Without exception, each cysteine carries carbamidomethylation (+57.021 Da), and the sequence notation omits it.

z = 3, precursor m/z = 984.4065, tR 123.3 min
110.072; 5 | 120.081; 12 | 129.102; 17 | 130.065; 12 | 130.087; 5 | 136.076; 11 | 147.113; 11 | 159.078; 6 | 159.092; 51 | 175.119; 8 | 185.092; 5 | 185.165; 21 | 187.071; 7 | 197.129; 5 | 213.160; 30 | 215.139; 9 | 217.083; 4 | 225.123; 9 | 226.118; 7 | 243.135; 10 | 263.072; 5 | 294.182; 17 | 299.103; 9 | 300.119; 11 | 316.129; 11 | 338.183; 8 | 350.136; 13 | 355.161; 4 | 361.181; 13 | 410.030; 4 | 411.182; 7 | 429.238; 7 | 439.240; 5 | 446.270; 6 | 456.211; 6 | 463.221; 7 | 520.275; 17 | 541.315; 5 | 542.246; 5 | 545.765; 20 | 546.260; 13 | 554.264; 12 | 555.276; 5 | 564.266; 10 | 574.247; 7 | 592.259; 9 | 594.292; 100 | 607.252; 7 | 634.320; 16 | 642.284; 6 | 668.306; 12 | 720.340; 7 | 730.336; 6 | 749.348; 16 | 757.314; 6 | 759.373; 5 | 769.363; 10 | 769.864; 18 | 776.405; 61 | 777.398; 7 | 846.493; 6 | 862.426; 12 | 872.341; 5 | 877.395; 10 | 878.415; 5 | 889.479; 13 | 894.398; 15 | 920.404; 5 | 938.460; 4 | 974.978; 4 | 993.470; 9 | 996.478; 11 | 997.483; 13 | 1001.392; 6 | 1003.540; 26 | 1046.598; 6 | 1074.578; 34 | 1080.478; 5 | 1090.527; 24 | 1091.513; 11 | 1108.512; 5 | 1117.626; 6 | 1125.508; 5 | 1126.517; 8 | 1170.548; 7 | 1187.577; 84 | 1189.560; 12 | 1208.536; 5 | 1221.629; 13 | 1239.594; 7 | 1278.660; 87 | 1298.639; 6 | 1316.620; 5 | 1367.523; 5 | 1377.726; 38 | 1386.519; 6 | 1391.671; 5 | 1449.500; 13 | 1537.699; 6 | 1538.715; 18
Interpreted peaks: 147.113 [y1]; 294.182 [y2]; 520.275 [y4]; 634.320 [y5]; 749.348 [y6]; 862.426 [y7]; 993.470 [y8]; 1090.527 [y9]; 545.765 [y9 2+]; 1187.577 [y10]; 594.292 [y10 2+]; 1316.620 [y11]; 456.211 [b4]; 642.284 [b5]; 757.314 [b6]; 872.341 [b7]; 1001.392 [b8]; 1449.500 [b12]; 129.102 [y1-H2O]; 130.087 [y1-NH3]; 1170.548 [y10-NH3]; 439.240 [int(PPMI)]; 554.264 [int(PPMID)]; 668.306 [int(PPMIDN)]; 120.081 [imm F]; 159.092 [imm W]
Top candidate: KPDDWDDEM[Oxidation]DGEWEPPMIDNPEFK
ID confidence: 99%
Competing matches: n/a
Mods: oxidation on M9
Calculated monoisotopic mass: 2950.1950 Da
Matched intensity: 37%
Source protein: Calreticulin (DPMN_030533, A0A9D4RI67)
Neutral mass: 2950.198 Da
Residues the ladder does not order: K1-D4, M9-E12, P21-E22
Apparently also in the isolation window: ELEGYVGFANLPNQVYR (2+, m/z 984.99): 175.119 [y1]; 243.135 [b2]; 338.183 [y2]; 592.259 [b5]; 776.405 [y6]; 1278.660 [y11]; 1377.726 [y12]

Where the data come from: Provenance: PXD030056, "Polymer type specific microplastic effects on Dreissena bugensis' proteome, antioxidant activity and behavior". Source species: Dreissena rostriformis bugensis. Recorded for this sample: material: digestive gland. The peptides result from digestion with trypsin. The mass spectrometer was Q Exactive HF-X.